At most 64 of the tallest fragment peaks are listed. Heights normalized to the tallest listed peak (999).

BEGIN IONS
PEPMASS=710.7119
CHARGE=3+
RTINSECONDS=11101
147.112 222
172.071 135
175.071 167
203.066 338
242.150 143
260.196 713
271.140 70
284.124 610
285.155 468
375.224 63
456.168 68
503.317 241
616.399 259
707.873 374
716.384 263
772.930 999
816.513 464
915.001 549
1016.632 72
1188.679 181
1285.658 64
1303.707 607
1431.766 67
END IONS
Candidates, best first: {"DSVGNILQDGDTVTVIKDLK": 0.99}
PTMs: none | Molecular formula: C91H156N24O34 | Monoisotopic mass: 2129.1216 Da | Error: -3.6 ppm | Bond coverage: 13 of 19 | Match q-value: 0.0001 | Protein: Protein YjdM (yjdM, Q88Q12) | Observed mass: 2129.114 Da | Order not fixed by the main ion series: D1-S2, G4-I6, G10-D11, T12-V13, T14-V15
Fragment assignments:
772.930,y14^2
260.196,y2
284.124,b3-18
1303.707,y12
915.001,y17^2
285.155,int GNI
816.513,y7
707.873,y13-17^2
203.066,b2
716.384,y13^2
616.399,y5
503.317,y4
147.112,y1
1188.679,y11
175.071,a2
242.150,int LQ
172.071,int GN
1016.632,y9
271.140,int VGN
456.168,b5-17
1431.766,y13
375.224,y3

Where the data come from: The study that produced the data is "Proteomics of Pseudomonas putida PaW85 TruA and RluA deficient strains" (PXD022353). The sample was obtained from Pseudomonas putida KT2440. Sample details: strain: PaW85 (KT2440 isogenic); material: whole cells; genotype: wild type; medium: M9 glucose + casamino acids; time: mid-log phase. The digest was prepared with trypsin. Mass spectrometer: LTQ Orbitrap XL.